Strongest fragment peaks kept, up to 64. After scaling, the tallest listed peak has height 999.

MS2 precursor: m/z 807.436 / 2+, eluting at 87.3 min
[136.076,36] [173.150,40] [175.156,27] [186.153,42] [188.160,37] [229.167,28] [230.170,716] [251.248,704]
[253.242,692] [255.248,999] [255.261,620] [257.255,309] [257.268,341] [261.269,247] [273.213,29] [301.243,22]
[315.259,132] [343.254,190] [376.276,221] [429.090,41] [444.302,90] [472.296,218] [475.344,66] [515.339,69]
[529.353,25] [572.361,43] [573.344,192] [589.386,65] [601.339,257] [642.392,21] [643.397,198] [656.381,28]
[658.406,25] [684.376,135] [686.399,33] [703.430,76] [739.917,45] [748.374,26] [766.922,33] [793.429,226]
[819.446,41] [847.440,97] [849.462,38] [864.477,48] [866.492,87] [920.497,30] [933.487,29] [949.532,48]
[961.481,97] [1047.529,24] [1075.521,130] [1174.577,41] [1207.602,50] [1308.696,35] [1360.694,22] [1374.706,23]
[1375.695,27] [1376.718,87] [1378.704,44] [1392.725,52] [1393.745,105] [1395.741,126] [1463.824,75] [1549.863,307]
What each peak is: 376.276 [y1 +K[+229.1629]], 475.344 [y2 +V], 589.386 [y3 +N], 703.430 [y4 +N], 866.492 [y5 +Y], 343.254 [b1 +[+229.1629]-L], 472.296 [b2 +E], 601.339 [b3 +E], 748.374 [b4 +M[+15.9949]], 572.361 [y3-NH3], 686.399 [y4-NH3], 849.462 [y5-NH3], 949.532 [y6-CH4SO], 684.376 [b4-CH4SO], 847.440 [b5-CH4SO], 961.481 [b6-CH4SO], 1075.521 [b7-CH4SO], 315.259 [a1], 444.302 [a2], 573.344 [a3], 136.076 [immonium Y], 230.170 [whole tag]
Sequence: [+229.1629]-LEEM[+15.9949]YNNVK[+229.1629] (confidence 99%)
PTMs: a TMT 6/10/11-plex tag on the N-terminus, oxidation on M4 and a TMT 6/10/11-plex tag on K9; Chemical formula: C65[13C]8H118N14[15N]2O22S; Theoretical neutral mass: 1612.8536 Da; Share of listed intensity explained: 33%; Protein: Apolipoprotein A-Ib (A0A3Q2D4Y7); Location: 70-78; Observed mass: 1612.857 Da; Order taken from the database: none

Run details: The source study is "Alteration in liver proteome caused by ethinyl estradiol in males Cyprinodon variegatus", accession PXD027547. The sample material stems from Cyprinodon variegatus. Sample details: run type: fraction series; material: liver; sex: male; TMT mix: 5 ethinyl estradiol 100 ng/L pools and 5 solvent control (DMSO) pools; time: 7 days exposure. Digestion enzyme: trypsin. Data acquired on LTQ Orbitrap Elite.